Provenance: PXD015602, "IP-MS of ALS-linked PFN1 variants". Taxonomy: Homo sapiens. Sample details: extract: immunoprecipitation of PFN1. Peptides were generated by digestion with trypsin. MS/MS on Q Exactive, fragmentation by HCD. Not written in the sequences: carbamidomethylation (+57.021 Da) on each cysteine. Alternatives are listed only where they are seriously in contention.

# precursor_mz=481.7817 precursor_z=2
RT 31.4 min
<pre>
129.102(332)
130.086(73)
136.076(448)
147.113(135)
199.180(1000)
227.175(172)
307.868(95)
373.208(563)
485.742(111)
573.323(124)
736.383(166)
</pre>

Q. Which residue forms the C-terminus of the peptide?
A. Lysine, symbol K.

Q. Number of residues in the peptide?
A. 8 residues in total.

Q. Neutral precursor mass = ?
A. Take the m/z, subtract 1.00728, multiply what remains by 2, and you get 961.549 Da.

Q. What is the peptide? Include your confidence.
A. LIYVTPEK
Confidence in the match: confident, 98%

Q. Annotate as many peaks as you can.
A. y1 = 147.113, y3 = 373.208, y5 = 573.323, y6 = 736.383, b2 = 227.175, y1-H2O = 129.102, y1-NH3 = 130.086, a2 = 199.180, immonium Y = 136.076

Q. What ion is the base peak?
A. m/z 199.180 is labelled a2, which refers to the first 2 residues (LI), charge 1+, minus CO.